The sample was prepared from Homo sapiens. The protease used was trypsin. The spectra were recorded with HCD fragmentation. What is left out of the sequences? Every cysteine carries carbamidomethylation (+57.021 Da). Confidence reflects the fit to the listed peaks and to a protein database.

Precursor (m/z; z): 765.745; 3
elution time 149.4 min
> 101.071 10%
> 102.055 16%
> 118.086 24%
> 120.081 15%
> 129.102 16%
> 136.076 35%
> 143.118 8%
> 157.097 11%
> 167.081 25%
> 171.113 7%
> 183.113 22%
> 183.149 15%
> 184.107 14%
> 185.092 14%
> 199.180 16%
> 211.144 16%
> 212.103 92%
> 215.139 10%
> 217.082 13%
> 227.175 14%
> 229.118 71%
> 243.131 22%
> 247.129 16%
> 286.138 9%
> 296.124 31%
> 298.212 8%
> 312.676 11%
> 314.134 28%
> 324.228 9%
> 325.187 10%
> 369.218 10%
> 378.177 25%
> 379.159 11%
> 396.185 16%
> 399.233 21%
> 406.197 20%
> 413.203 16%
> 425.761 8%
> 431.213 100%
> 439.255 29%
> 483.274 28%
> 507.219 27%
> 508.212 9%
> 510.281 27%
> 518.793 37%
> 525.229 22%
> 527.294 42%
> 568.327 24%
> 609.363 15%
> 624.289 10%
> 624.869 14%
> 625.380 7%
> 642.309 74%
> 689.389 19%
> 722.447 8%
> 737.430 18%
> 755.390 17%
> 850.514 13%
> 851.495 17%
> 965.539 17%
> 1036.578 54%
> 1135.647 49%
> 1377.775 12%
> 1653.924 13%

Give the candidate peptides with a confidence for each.
NKGVQPLLDAVLEYLPNPSEV
P(correct): 99%

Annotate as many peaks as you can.
101.07 = immonium Q, 102.06 = immonium E, 118.09 = y1, 129.10 = internal GV-CO, 136.08 = immonium Y, 143.12 = internal AV-CO, 157.10 = internal GV, 167.08 = internal PS-H2O, 171.11 = internal AV, 183.15 = internal PL-CO, 184.11 = internal PN-CO, 185.09 = internal PS, 199.18 = internal LL-CO, 211.14 = internal PL, 212.10 = internal PN, 217.08 = internal SE, 227.18 = internal LL, 229.12 = y2-H2O, 247.13 = y2, 286.14 = internal DAV, 296.12 = internal PSE-H2O, 312.68 = b6²⁺, 314.13 = internal PSE, 324.23 = internal PLL, 325.19 = internal VQP, 369.22 = b7²⁺, 396.19 = internal PNPS, 399.23 = b4, 406.20 = internal LEY, 413.20 = y4-H2O, 425.76 = b8²⁺, 431.21 = y4, 439.26 = internal PLLD, 483.27 = b9²⁺, 510.28 = b10-NH3²⁺, 518.79 = b10²⁺, 525.23 = internal PNPSE, 527.29 = b5, 568.33 = b11²⁺, 609.36 = internal PLLDAV, 624.87 = b12²⁺, 642.31 = y6, 689.39 = b13²⁺, 737.43 = b7, 755.39 = y7, 850.51 = b8, 965.54 = b9, 1036.58 = b10, 1135.65 = b11, 1377.78 = b13, 1653.92 = b15

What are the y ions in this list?
y1, y2, y4, y6 and y7.

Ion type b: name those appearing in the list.
b4, b5, b6, b7, b8, b9, b10, b11, b12, b13 and b15.